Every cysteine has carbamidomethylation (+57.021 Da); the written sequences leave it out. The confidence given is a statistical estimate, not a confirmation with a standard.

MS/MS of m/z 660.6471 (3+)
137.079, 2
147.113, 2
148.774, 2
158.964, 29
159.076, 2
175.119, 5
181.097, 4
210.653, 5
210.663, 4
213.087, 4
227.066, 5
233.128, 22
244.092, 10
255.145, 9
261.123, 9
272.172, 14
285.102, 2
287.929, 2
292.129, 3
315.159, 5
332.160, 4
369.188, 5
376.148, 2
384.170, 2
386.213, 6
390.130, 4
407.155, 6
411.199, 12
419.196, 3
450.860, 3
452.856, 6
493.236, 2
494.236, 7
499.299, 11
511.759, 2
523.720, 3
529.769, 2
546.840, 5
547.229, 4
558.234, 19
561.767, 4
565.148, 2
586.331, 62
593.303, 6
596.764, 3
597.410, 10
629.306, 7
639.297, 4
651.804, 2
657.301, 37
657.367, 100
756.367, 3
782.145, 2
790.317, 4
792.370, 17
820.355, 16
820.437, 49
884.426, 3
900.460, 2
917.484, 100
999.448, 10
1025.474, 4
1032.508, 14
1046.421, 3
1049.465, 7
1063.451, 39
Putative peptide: SSVHM(+15.99)VYQDPYASLNPR
Confidence in the match: 99%
Lower-ranked matches: none close
Mass error: -0.6 ppm
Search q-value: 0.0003
Fragment matches: [(917.484, "y8"), (657.367, "y6"), (586.331, "y5"), (820.437, "y7"), (1063.451, "b9"), (657.301, "b6"), (233.128, "internal PY-CO"), (558.234, "b5"), (1032.508, "y9"), (272.172, "y2"), (411.199, "b4"), (499.299, "y4"), (999.448, "b9-CH4SO"), (244.092, "internal QD"), (261.123, "internal PY"), (255.145, "y2-NH3"), (494.236, "b5-CH4SO"), (629.306, "a6"), (407.155, "internal YQD"), (386.213, "y3"), (593.303, "b6-CH4SO"), (175.119, "y1"), (369.188, "y3-NH3"), (332.160, "internal PYA"), (639.297, "b6-H2O"), (547.229, "internal HM(+15.99)VY"), (213.087, "internal DP"), (419.196, "internal PYAS"), (884.426, "b8-CH4SO"), (292.129, "internal YQ"), (523.720, "b9-NH3 2+"), (1046.421, "b9-NH3"), (756.367, "b7-CH4SO"), (285.102, "internal HM(+15.99)"), (900.460, "y8-NH3"), (376.148, "internal DPY"), (159.076, "internal AS"), (384.170, "internal VHM(+15.99)")]

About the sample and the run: The biological material was derived from Nitrososphaera viennensis EN76. Proteins were proteolysed with trypsin. Instrument of acquisition: Q Exactive HF. Fragment peaks have been charge-reduced to 1+ wherever their charge could be determined.